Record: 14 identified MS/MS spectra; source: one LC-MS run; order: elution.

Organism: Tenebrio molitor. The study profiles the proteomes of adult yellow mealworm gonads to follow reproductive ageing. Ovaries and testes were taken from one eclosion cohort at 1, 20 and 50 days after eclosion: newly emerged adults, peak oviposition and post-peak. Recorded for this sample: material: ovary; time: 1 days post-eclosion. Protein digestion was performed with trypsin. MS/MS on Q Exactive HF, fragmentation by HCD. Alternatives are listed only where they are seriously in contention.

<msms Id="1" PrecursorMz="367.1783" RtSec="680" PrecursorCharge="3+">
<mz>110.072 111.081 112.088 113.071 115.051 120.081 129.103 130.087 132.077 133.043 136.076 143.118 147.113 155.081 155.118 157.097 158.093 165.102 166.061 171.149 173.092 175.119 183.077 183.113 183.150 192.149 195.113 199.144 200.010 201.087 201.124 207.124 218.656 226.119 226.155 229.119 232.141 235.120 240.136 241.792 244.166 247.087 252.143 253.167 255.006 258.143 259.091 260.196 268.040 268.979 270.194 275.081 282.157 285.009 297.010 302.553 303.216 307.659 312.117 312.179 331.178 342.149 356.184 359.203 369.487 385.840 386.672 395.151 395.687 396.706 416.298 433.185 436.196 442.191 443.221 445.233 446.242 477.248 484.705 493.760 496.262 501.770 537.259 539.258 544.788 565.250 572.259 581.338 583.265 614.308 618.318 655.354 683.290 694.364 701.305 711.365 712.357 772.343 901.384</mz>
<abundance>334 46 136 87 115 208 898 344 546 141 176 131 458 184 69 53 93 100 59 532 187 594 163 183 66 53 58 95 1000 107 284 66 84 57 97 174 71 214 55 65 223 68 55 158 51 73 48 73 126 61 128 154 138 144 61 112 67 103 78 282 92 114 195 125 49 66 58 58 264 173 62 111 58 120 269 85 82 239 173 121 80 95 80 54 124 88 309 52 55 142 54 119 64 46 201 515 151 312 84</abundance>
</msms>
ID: VVEAEEMHR (confident, 99%)
Modifications: none
Precursor mass error: +0.3 ppm
Marked peaks:
m/z 175.12: y1
m/z 171.15: a2
m/z 110.07: imm. H
m/z 772.34: y6
m/z 572.26: y4
m/z 312.18: y2
m/z 443.22: y3
m/z 701.31: y5
m/z 112.09: imm. R-NH3
m/z 442.19: y7-H2O^2+
m/z 342.15: y5-H2O^2+
m/z 199.14: b2
m/z 158.09: y1-NH3
m/z 901.38: y7
m/z 683.29: y5-H2O
m/z 386.67: y6^2+

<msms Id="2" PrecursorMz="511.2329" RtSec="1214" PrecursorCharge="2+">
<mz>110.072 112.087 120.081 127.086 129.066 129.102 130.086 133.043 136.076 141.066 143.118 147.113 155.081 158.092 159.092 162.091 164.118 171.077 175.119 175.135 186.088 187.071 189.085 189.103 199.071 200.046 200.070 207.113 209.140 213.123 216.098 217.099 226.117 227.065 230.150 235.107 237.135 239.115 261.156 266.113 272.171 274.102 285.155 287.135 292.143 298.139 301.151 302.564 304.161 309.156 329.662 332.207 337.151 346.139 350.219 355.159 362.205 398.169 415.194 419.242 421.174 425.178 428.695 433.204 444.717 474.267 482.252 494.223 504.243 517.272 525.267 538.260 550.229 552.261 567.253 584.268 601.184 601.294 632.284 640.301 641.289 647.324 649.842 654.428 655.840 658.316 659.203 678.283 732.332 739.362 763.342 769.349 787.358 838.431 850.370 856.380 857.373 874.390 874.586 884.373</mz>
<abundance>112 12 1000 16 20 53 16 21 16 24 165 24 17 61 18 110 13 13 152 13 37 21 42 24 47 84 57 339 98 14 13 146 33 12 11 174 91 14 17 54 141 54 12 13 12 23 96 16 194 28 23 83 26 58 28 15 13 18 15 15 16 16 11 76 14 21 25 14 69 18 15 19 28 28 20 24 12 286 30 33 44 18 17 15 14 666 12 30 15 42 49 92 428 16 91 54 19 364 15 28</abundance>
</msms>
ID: FSEGPAEER (confident, 99%)
Modifications: none
Precursor mass error: +0.0 ppm
Marked peaks:
m/z 120.08: imm. F
m/z 658.32: y6
m/z 787.36: y7
m/z 874.39: y8
m/z 207.11: a2
m/z 601.29: y5
m/z 304.16: y2
m/z 235.11: b2
m/z 175.12: y1
m/z 217.10: b2-H2O
m/z 301.15: y5^2+
m/z 769.35: y7-H2O
m/z 433.20: y3
m/z 504.24: y4
m/z 158.09: y1-NH3
m/z 346.14: b3-H2O
m/z 856.38: y8-H2O
m/z 274.10: internal SEG
m/z 641.29: y6-NH3
m/z 640.30: y6-H2O
m/z 226.12: internal GPA
m/z 584.27: y5-NH3
m/z 329.66: y6^2+
m/z 298.14: internal PAE
m/z 187.07: internal EG
m/z 155.08: internal GP
m/z 127.09: internal GP-CO
m/z 421.17: b4
m/z 355.16: internal EGPA
m/z 415.19: y3-H2O
m/z 287.14: y2-NH3
m/z 112.09: imm. R-NH3
m/z 292.14: y5-H2O^2+
m/z 428.70: y8-H2O^2+

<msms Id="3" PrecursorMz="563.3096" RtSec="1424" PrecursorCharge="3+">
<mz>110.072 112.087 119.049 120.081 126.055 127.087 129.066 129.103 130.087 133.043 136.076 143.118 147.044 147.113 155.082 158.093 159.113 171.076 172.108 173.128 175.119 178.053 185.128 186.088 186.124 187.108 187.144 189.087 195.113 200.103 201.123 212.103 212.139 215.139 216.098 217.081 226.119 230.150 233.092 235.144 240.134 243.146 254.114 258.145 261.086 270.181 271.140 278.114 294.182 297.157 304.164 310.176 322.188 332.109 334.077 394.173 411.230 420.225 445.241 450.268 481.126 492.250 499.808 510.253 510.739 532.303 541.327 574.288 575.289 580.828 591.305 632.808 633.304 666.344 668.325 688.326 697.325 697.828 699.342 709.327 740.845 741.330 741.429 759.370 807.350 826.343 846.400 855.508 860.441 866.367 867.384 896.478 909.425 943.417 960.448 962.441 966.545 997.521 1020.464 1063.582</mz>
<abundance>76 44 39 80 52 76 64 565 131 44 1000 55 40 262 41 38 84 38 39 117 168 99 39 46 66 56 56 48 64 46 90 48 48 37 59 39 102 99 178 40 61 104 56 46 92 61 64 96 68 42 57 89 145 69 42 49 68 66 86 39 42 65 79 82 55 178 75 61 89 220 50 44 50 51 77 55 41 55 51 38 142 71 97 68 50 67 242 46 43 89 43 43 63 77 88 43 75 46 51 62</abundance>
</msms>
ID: QAAASVPPPQPAKPNSK (confident, 99%)
Modifications: none
Precursor mass error: +1.0 ppm
Marked peaks:
m/z 129.10: y1-H2O
m/z 147.11: y1
m/z 580.83: y11^2+
m/z 532.30: y10^2+
m/z 130.09: y1-NH3
m/z 243.15: a3
m/z 741.43: y7
m/z 445.24: y4
m/z 966.55: y9
m/z 271.14: b3
m/z 1063.58: y10
m/z 254.11: b3-NH3
m/z 200.10: b2
m/z 172.11: a2
Another precursor seems to contribute: YNSGQYTYK (2+), giving b2 278.11, y2 310.18, y4 574.29, y6 759.37, y7 846.40, y8 960.45

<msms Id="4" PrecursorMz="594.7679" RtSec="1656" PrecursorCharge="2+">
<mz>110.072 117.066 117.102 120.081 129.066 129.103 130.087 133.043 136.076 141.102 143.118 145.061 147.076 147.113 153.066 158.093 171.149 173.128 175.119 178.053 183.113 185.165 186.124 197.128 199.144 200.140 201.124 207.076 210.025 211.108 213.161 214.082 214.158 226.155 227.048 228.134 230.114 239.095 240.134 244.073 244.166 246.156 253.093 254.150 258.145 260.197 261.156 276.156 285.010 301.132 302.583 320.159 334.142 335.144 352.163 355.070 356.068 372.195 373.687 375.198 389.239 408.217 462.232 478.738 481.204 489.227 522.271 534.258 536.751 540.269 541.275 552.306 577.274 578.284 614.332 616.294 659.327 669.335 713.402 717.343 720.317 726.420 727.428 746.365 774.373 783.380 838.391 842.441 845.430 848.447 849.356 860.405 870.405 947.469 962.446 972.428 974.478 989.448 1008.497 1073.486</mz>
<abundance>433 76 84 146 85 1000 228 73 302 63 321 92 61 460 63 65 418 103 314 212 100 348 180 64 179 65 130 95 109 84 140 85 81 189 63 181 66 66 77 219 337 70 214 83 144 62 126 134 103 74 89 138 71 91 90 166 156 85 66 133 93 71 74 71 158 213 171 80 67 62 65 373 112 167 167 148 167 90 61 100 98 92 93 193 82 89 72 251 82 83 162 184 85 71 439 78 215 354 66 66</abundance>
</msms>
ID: GSSSSNFFNNK (probable, 90%)
Modifications: none
Precursor mass error: +0.4 ppm
Marked peaks:
m/z 129.10: y1-H2O
m/z 147.11: y1
m/z 130.09: y1-NH3
m/z 522.27: y4
m/z 120.08: imm. F
m/z 375.20: y3
m/z 261.16: y2
m/z 145.06: b2
m/z 669.34: y5
m/z 783.38: y6
m/z 214.08: b3-H2O
m/z 870.41: y7
m/z 117.07: a2

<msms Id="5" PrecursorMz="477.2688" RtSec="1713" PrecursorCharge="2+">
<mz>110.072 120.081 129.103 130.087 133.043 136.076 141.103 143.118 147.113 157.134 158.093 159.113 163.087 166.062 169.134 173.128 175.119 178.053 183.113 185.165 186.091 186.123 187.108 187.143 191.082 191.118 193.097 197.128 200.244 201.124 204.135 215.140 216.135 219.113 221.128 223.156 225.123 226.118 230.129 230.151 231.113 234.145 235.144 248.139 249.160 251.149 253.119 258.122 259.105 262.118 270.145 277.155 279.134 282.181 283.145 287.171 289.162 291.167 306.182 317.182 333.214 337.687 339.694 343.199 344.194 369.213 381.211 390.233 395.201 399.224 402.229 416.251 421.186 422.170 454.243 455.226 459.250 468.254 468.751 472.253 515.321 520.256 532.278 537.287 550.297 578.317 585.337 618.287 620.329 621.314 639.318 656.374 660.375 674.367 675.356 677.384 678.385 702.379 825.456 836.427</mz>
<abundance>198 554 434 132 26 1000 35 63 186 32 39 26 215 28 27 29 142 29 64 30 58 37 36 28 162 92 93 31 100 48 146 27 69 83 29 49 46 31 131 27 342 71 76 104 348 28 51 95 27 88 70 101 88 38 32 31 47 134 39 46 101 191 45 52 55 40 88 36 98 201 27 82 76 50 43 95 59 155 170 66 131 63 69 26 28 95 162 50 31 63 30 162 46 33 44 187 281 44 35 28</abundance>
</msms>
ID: KSVSLYEK (probable, 90%)
Modifications: none
Precursor mass error: +0.1 ppm
Marked peaks:
m/z 136.08: imm. Y
m/z 129.10: y1-H2O
m/z 249.16: b5-H2O^2+
m/z 678.39: b6
m/z 147.11: y1
m/z 468.75: prec-NH3^2+
m/z 130.09: y1-NH3
m/z 515.32: b5
m/z 216.14: b2
m/z 621.31: y5-H2O
m/z 660.38: b6-H2O
m/z 339.69: b6^2+
m/z 402.23: b4

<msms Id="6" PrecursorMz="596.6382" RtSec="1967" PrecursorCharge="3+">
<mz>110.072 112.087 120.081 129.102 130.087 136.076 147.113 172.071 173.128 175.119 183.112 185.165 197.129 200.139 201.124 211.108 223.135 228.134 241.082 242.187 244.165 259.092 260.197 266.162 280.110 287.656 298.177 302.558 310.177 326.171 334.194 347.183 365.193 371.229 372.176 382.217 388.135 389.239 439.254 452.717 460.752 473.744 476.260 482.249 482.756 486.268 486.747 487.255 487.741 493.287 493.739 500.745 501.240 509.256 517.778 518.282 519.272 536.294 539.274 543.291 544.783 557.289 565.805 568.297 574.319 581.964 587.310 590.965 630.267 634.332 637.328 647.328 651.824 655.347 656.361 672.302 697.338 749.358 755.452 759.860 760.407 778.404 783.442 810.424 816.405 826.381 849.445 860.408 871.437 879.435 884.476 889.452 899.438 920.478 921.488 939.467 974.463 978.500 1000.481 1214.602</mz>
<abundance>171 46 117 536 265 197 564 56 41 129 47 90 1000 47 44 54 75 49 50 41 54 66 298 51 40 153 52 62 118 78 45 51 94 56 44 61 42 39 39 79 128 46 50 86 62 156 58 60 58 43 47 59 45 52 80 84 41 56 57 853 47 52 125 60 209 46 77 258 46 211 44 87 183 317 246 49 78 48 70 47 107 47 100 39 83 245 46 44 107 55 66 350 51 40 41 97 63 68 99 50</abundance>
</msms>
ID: RLTDIGVENTDENRR (probable, 90%)
Modifications: none
Precursor mass error: +0.3 ppm
Marked peaks:
m/z 590.97: prec-NH3^3+
m/z 651.82: y11^2+
m/z 486.27: b4
m/z 287.66: y4^2+
m/z 175.12: y1
m/z 816.41: y14^2+
m/z 452.72: y7^2+
m/z 223.14: y3^2+
m/z 755.45: b7
m/z 884.48: b8
m/z 1214.60: b11
m/z 672.30: y5-NH3
m/z 759.86: y13^2+
m/z 112.09: imm. R-NH3

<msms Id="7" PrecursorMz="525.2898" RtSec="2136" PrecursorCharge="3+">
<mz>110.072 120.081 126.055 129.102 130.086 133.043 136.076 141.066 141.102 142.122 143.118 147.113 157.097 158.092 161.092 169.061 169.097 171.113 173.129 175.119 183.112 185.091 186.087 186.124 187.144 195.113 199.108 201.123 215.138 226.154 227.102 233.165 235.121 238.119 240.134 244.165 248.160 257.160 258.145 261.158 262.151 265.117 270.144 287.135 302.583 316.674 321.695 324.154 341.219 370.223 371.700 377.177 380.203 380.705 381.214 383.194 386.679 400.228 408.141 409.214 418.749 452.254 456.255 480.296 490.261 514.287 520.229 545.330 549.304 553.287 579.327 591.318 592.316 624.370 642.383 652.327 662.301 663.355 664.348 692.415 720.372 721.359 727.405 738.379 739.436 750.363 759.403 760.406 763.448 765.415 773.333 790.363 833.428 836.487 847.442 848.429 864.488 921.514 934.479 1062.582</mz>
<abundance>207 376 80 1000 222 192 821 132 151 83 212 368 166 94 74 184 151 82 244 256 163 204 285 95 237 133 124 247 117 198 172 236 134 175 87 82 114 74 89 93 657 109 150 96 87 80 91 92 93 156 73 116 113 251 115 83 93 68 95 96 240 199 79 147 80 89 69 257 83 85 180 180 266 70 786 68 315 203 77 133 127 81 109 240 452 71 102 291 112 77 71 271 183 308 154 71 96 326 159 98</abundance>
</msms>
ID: ANTPKPEPPPPSITK (confident, 99%)
Modifications: none
Precursor mass error: -2.3 ppm
Marked peaks:
m/z 129.10: y1-H2O
m/z 642.38: y6
m/z 739.44: y7
m/z 147.11: y1
m/z 836.49: y8
m/z 186.09: b2
m/z 545.33: y5
m/z 738.38: b7
m/z 418.75: y8^2+
m/z 130.09: y1-NH3
m/z 452.25: internal PKPE
m/z 169.06: b2-NH3
m/z 370.22: y7^2+
m/z 720.37: b7-H2O
m/z 248.16: y2
m/z 1062.58: y10
m/z 287.14: b3
m/z 409.21: b8-H2O^2+
m/z 158.09: a2
m/z 324.15: internal PEP
m/z 321.70: y6^2+
m/z 549.30: internal PKPEP
m/z 721.36: b7-NH3
m/z 624.37: y6-H2O

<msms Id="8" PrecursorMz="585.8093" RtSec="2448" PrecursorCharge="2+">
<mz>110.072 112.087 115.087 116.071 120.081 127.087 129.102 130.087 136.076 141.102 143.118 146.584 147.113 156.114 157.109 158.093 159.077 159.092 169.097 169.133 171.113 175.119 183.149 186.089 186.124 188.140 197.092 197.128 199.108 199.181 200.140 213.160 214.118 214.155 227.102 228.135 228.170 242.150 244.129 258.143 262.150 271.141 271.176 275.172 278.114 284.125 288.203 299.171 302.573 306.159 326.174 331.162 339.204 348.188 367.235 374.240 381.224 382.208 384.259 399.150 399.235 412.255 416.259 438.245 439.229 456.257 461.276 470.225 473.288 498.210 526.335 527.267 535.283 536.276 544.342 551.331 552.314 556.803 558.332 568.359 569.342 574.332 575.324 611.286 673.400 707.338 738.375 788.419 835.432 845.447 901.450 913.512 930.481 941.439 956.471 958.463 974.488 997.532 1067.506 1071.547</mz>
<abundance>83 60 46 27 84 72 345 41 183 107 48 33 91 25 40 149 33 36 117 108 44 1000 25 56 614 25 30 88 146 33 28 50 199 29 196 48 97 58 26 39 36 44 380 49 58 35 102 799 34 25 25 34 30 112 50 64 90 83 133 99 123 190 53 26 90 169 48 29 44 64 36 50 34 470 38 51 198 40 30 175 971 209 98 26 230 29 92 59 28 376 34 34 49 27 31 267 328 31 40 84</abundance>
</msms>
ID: VPEGDVGTQLR (confident, 99%)
Modifications: none
Precursor mass error: -0.0 ppm
Marked peaks:
m/z 175.12: y1
m/z 536.28: y10^2+
m/z 271.18: y2-NH3
m/z 845.45: y8
m/z 974.49: y9
m/z 673.40: y6
m/z 574.33: y5
m/z 158.09: y1-NH3
m/z 399.24: y3-NH3
m/z 169.13: a2
m/z 288.20: y2
m/z 399.15: internal PEGD
m/z 197.13: b2
m/z 1071.55: y10
m/z 498.21: b5
m/z 112.09: imm. R-NH3
m/z 788.42: y7
m/z 416.26: y3
m/z 527.27: y10-H2O^2+
m/z 157.11: y1-H2O
m/z 258.14: internal VGT
m/z 284.13: internal PEG
m/z 956.47: y9-H2O
m/z 470.23: a5
m/z 326.17: b3

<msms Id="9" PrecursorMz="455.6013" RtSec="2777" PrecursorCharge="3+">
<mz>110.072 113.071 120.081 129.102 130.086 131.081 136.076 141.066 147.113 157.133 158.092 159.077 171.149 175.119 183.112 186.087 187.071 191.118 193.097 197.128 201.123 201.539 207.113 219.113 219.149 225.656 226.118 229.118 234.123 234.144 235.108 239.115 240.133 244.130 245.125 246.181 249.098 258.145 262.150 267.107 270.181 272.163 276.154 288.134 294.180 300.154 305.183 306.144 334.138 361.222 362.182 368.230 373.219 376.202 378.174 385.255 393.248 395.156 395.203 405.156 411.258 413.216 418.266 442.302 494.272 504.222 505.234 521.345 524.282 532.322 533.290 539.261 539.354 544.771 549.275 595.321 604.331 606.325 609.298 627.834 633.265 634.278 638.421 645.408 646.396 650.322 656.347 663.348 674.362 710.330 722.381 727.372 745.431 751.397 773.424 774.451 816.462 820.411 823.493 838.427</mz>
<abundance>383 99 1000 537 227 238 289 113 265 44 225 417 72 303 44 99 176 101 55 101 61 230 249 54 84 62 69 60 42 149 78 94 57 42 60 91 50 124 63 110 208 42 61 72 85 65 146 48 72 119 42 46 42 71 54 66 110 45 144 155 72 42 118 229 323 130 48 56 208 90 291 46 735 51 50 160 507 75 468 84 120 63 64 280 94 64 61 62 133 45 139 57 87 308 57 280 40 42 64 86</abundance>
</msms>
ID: NADKLGQVPPVVK (confident, 99%)
Modifications: none
Precursor mass error: -0.2 ppm
Marked peaks:
m/z 539.35: y5
m/z 129.10: y1-H2O
m/z 147.11: y1
m/z 442.30: y4
m/z 130.09: y1-NH3
m/z 158.09: a2
m/z 270.18: y5^2+
m/z 524.28: b5-H2O
m/z 186.09: b2
m/z 246.18: y2
m/z 638.42: y6
m/z 727.37: b7

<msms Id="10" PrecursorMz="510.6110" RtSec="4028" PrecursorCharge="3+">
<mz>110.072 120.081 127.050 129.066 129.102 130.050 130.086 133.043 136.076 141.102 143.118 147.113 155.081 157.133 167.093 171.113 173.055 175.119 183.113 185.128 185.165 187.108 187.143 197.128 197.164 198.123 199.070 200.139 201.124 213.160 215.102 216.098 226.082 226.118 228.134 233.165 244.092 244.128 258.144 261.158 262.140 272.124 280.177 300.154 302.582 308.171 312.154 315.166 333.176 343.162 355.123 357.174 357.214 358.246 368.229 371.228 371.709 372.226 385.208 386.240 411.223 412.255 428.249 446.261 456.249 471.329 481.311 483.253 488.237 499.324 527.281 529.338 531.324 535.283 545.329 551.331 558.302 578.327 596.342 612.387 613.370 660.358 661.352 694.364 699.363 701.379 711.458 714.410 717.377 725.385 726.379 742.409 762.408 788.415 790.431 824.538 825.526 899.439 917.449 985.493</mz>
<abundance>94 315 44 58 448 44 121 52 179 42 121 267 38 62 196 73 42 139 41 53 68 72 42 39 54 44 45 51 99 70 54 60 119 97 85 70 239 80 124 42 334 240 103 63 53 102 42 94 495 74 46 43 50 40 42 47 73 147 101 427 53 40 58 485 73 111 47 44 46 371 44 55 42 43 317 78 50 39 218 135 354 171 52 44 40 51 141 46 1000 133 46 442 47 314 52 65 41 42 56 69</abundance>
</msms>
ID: KSGLINEAGDVLADK (confident, 99%)
Modifications: none
Precursor mass error: +1.0 ppm
Marked peaks:
m/z 717.38: y7
m/z 333.18: y3
m/z 446.26: y4
m/z 129.10: y1-H2O
m/z 742.41: b7
m/z 386.24: b4
m/z 499.32: b5
m/z 613.37: b6
m/z 262.14: y2
m/z 545.33: y5
m/z 788.42: y8
m/z 147.11: y1
m/z 272.12: internal GDV
m/z 244.09: internal NE
m/z 596.34: b6-NH3
m/z 167.09: y3^2+
m/z 660.36: y6
m/z 725.39: b7-NH3
m/z 258.14: internal SGL
m/z 130.09: y1-NH3
m/z 143.12: internal GL-CO
m/z 226.08: internal NE-H2O
m/z 471.33: a5
m/z 385.21: internal GDVL
m/z 315.17: y3-H2O
m/z 228.13: internal IN
m/z 244.13: y2-H2O
m/z 343.16: internal AGDV
m/z 371.71: b7^2+
m/z 171.11: internal GL
m/z 187.11: internal DV-CO
m/z 213.16: internal VL
m/z 985.49: b10
m/z 185.17: internal VL-CO
m/z 300.15: internal LAD
m/z 157.13: internal LA-CO
m/z 216.10: internal NE-CO
m/z 129.07: internal AG
m/z 428.25: y4-H2O
m/z 917.45: y9
m/z 215.10: internal DV
m/z 185.13: internal LA
m/z 200.14: internal IN-CO
m/z 371.23: internal SGLI
m/z 481.31: b5-H2O
m/z 714.41: a7
m/z 198.12: b2-H2O
m/z 357.17: internal INE
m/z 173.06: internal GD
m/z 899.44: y9-H2O
m/z 368.23: b4-H2O
m/z 699.36: y7-H2O
m/z 358.25: a4

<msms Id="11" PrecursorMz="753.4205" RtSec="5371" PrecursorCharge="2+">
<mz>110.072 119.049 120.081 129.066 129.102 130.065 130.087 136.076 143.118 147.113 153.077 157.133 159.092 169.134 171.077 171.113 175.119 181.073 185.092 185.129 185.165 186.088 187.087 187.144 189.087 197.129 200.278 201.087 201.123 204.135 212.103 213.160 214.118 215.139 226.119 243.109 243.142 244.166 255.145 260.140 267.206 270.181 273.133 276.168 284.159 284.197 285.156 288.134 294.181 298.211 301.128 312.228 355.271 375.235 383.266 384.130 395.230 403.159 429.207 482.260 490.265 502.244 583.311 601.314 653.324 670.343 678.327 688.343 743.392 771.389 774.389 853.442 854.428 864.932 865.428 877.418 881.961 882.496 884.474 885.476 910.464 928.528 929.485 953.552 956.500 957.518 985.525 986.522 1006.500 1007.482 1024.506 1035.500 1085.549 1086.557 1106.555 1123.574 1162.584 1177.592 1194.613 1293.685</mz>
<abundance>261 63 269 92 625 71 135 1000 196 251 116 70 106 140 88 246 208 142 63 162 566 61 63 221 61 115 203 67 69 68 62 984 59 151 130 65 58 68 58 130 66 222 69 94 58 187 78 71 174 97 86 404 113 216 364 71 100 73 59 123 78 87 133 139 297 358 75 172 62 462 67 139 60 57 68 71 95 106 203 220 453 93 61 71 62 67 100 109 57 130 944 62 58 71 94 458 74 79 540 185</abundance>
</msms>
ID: VLVAVNGTVYDVTR (confident, 99%)
Modifications: none
Precursor mass error: +1.0 ppm
Marked peaks:
m/z 136.08: imm. Y
m/z 213.16: b2
m/z 1024.51: y9
m/z 185.17: a2
m/z 1194.61: y11
m/z 1123.57: y10
m/z 910.46: y8
m/z 312.23: b3
m/z 383.27: b4
m/z 653.32: y5
m/z 171.11: internal VA
m/z 270.18: internal VAV
m/z 375.24: y3
m/z 175.12: y1
m/z 143.12: internal VA-CO
m/z 284.20: internal LVA
m/z 1293.69: y12
m/z 853.44: y7
m/z 1007.48: y9-NH3
m/z 355.27: a4
m/z 1106.56: y10-NH3
m/z 276.17: y2
m/z 1177.59: y11-NH3
m/z 285.16: internal AVN
m/z 490.27: y4
m/z 201.12: internal TV
m/z 214.12: internal VN
m/z 1006.50: y9-H2O

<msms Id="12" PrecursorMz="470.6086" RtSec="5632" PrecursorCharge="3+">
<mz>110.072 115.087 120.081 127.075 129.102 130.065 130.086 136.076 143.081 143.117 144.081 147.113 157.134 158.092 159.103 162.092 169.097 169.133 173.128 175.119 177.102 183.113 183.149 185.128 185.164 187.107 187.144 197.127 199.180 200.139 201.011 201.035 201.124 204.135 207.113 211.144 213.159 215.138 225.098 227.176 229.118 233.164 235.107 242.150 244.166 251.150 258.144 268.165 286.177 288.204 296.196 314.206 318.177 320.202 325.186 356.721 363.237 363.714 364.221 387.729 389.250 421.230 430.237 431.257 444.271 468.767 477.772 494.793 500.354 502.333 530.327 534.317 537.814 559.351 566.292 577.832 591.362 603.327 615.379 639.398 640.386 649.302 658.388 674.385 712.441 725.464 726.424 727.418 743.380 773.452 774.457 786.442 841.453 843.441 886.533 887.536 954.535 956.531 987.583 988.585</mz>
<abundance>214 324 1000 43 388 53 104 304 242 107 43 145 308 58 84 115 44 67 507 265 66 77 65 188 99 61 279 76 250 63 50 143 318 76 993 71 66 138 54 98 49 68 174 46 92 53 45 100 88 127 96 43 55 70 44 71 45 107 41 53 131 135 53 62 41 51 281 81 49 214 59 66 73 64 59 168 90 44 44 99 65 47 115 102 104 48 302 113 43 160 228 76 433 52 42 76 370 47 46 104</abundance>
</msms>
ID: AALSILDSHLLTR (confident, 99%)
Modifications: none
Precursor mass error: +0.1 ppm
Marked peaks:
m/z 841.45: y7
m/z 954.54: y8
m/z 115.09: a2
m/z 726.42: y6
m/z 477.77: y8^2+
m/z 175.12: y1
m/z 143.08: b2
m/z 502.33: y4
m/z 110.07: imm. H
m/z 577.83: y10^2+
m/z 421.23: y7^2+
m/z 389.25: y3
m/z 363.71: y6^2+
m/z 639.40: y5
m/z 296.20: internal LSI-H2O
m/z 320.20: y5^2+
m/z 534.32: y9^2+
m/z 158.09: y1-NH3
m/z 468.77: y8-H2O^2+
m/z 325.19: b4-H2O
m/z 314.21: internal LSI

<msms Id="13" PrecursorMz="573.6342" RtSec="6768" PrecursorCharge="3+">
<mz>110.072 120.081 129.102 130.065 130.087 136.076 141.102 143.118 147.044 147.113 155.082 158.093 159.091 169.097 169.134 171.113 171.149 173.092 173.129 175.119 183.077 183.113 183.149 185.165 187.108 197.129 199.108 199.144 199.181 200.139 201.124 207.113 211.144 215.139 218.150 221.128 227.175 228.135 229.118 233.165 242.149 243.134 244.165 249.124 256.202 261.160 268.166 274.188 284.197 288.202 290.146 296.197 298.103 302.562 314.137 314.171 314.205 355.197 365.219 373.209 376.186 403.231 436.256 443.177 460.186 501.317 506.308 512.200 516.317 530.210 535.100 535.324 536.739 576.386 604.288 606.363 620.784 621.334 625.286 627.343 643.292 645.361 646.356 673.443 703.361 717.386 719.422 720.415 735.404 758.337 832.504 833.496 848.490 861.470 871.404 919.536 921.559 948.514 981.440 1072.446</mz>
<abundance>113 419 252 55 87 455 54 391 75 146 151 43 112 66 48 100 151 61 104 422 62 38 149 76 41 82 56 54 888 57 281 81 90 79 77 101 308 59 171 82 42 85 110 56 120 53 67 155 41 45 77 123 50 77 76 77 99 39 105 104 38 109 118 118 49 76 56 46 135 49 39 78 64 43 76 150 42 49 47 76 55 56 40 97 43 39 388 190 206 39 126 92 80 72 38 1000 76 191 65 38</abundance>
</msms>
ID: VEPTDESLLEAVAFAK (confident, 99%)
Modifications: none
Precursor mass error: +1.9 ppm
Marked peaks:
m/z 120.08: imm. F
m/z 201.12: a2
m/z 129.10: y1-H2O
m/z 735.40: y7
m/z 229.12: b2
m/z 606.36: y6
m/z 147.11: y1
m/z 436.26: y4
m/z 365.22: y3
m/z 130.09: y1-NH3
m/z 848.49: y8
m/z 535.32: y5
m/z 218.15: y2
m/z 268.17: y5^2+
m/z 200.14: y2-H2O
m/z 717.39: y7-H2O
m/z 183.11: y3^2+
m/z 871.40: b8

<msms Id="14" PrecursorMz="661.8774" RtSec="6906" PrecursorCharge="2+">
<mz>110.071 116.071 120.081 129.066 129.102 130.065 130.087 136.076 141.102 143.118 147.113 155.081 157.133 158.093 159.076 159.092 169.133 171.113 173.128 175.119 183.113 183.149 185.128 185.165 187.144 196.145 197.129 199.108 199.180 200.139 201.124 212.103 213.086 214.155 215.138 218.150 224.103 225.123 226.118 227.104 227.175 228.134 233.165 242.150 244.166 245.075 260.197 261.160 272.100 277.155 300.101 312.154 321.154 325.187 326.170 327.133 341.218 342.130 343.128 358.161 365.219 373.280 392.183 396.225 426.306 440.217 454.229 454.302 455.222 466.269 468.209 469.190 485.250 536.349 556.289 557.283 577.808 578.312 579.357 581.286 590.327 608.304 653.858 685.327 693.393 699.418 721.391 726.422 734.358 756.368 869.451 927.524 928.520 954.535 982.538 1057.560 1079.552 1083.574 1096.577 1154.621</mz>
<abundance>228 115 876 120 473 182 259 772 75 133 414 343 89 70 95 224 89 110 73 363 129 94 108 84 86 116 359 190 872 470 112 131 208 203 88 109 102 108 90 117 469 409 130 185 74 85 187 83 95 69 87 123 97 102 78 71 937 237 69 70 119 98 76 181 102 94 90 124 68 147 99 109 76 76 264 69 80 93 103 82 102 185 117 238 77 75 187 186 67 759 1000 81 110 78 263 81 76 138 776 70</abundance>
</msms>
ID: IINILAEAFYR (confident, 99%)
Modifications: none
Precursor mass error: +0.6 ppm
Marked peaks:
m/z 869.45: y7
m/z 341.22: b3
m/z 120.08: imm. F
m/z 199.18: a2
m/z 1096.58: y9
m/z 136.08: imm. Y
m/z 756.37: y6
m/z 200.14: internal IN-CO
m/z 227.18: b2
m/z 228.13: internal IN
m/z 175.12: y1
m/z 556.29: y4
m/z 982.54: y8
m/z 685.33: y5
m/z 454.30: b4
m/z 185.13: internal LA
m/z 426.31: a4
m/z 321.15: y2-NH3
m/z 157.13: internal LA-CO
m/z 485.25: y3
m/z 1079.55: y9-NH3
m/z 158.09: y1-NH3